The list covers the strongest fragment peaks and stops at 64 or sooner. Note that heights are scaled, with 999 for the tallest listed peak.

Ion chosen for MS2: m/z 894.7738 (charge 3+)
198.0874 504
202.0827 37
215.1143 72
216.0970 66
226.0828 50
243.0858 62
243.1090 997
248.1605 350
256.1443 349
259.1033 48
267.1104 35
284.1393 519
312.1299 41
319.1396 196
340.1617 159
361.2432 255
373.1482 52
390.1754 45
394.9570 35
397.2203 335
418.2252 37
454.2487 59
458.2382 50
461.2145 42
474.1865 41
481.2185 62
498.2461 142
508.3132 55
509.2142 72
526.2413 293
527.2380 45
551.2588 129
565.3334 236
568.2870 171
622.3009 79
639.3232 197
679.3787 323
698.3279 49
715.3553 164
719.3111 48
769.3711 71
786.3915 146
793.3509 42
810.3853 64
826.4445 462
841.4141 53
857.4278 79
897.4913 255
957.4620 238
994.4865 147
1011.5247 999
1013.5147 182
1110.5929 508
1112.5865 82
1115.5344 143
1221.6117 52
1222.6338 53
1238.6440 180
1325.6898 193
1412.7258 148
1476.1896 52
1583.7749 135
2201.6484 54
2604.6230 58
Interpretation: [+57.0215]-ANPWLGNFAAGNSSQVNAFNGFITK (0.65); alternatively something unlisted (0.35)
Precursor neutral mass: 2681.300 Da
Assignments: 198.0874 (internal-SQ-H2O); 202.0827 (internal-NS); 215.1143 (a2); 216.0970 (internal-SQ); 226.0828 (b2-NH3); 243.1090 (b2); 248.1605 (y2); 256.1443 (internal-PW-CO); 259.1033 (internal-GNS); 284.1393 (internal-PW); 319.1396 (internal-GNF); 340.1617 (b3); 361.2432 (y3); 390.1754 (internal-GNFA); 397.2203 (internal-PWL); 498.2461 (a4); 508.3132 (y4); 509.2142 (b4-NH3); 526.2413 (b4); 565.3334 (y5); 568.2870 (internal-PWLGN); 622.3009 (b5-NH3); 639.3232 (b5); 679.3787 (y6); 715.3553 (internal-PWLGNF); 810.3853 (b7); 826.4445 (y7); 897.4913 (y8); 957.4620 (b8); 994.4865 (y9-NH3); 1011.5247 (y9); 1110.5929 (y10); 1221.6117 (y11-NH3); 1238.6440 (y11); 1325.6898 (y12); 1412.7258 (y13); 1583.7749 (y15)

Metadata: Bacterial cell lysates digested with trypsin, with phosphopeptide analysis; LC-MS/MS on Q Exactive and TripleTOF 5600 instruments. Sample details: organism: Helicobacter pylori. Digest: trypsin.